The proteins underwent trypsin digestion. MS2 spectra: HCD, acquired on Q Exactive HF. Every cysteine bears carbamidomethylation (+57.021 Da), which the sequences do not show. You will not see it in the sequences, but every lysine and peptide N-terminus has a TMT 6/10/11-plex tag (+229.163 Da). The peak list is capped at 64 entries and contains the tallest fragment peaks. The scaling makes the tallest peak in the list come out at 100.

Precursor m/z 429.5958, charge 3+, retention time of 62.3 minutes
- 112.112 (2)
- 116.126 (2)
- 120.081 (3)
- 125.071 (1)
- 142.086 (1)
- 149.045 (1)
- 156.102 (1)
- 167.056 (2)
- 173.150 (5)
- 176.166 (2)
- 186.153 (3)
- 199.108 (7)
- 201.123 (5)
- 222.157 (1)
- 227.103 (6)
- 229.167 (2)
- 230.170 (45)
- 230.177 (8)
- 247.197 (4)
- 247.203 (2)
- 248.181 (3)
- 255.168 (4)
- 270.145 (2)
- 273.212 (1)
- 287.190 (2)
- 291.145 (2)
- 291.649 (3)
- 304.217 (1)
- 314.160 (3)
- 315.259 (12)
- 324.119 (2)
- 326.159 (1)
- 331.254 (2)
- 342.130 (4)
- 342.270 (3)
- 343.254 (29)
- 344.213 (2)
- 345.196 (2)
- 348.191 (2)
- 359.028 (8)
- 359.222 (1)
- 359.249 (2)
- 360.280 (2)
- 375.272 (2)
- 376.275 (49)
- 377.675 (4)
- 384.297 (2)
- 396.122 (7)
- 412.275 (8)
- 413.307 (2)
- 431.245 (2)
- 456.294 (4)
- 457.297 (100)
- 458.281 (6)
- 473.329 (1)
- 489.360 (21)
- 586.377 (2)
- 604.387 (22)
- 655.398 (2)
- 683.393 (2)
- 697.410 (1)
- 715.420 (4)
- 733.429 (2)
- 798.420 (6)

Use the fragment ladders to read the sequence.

The neutral mass is 1285.766 Da for the 3+ precursor at m/z 429.5958.

The y ladder begins at 19.018 (water plus a proton) and is read from the C-terminus:
y1 376.275: +357.257 = K(+229.16)
y2 489.360: +113.085 = L/I
y3 604.387: +115.027 = D
y4 733.429: +129.042 = E
Beyond the last y ion, up to the whole peptide (MH+): 553.34 = unidentified residues

Stepping through the b ions from the N-terminus, beginning from a proton (1.007):
b1 343.254: +342.247 = L/I with the terminal +229.16
b2 457.297: +114.043 = N
b4 683.393: +226.096 = a gap that could be E + P
b5 798.420: +115.027 = D
Remainder from the last b ion to MH+ minus water: 470.34 = a gap that could be K(+229.16) + L/I

Joining the ladders at b 457.297 and y 733.429: 97.05 = P

The peptide LNPEDIK is the match, with a theoretical mass of 1285.765 Da. The ladders do not distinguish L from I.

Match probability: 0.99
Assigned peaks:
b2	457.297
y1	376.275
whole tag	230.170
b1	343.254
y3	604.387
y2	489.360
a1	315.259
int. PE-28	199.108
b5	798.420
int. PE	227.103
int. PED	342.130
y4-18	715.420
y4	733.429
int. PED-18	324.119
b4	683.393
y3-18	586.377
a4	655.398
y1-17	359.249